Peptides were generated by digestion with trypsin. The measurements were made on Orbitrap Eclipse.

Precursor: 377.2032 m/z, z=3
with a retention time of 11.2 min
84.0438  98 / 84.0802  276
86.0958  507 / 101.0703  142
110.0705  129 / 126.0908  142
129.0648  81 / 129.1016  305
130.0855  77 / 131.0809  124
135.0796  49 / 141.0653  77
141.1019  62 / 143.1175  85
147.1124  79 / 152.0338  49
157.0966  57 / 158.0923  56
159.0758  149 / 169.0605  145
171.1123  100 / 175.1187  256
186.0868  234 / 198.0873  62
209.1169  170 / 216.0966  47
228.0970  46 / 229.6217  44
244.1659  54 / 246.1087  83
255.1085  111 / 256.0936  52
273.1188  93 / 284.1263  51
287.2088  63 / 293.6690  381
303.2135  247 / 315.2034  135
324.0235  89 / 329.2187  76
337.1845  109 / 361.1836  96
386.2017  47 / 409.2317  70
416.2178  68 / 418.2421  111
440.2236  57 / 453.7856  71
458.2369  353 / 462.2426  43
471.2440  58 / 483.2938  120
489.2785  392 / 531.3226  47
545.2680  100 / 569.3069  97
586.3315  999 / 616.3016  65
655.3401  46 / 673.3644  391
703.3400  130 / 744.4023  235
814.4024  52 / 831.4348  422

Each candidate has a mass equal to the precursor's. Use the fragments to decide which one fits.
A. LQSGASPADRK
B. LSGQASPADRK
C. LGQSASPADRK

Answer: C

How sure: 99%
Identified fragments: {"147.11": "y1", "303.21": "y2", "418.24": "y3", "489.28": "y4", "586.33": "y5", "293.67": "y5++", "673.36": "y6", "337.18": "y6++", "744.40": "y7", "831.43": "y8", "416.22": "y8++", "171.11": "b2", "386.20": "b4", "129.10": "y1-H2O", "130.09": "y1-NH3", "569.31": "y5-NH3", "655.34": "y6-H2O", "814.40": "y8-NH3", "471.24": "y9-H2O++", "143.12": "a2", "131.08": "internal SA-CO", "141.07": "internal SA-H2O", "158.09": "internal GQ-CO", "159.08": "internal SA", "186.09": "internal GQ", "198.09": "internal QS-H2O", "216.10": "internal QS", "228.10": "internal SAS-H2O", "246.11": "internal SAS", "255.11": "internal GQS-H2O", "273.12": "internal GQS", "284.13": "internal PAD", "440.22": "internal PADR", "84.04": "imm(Q-NH3)", "84.08": "imm(K-NH3)", "86.10": "imm(L/I)", "101.07": "imm(Q)"}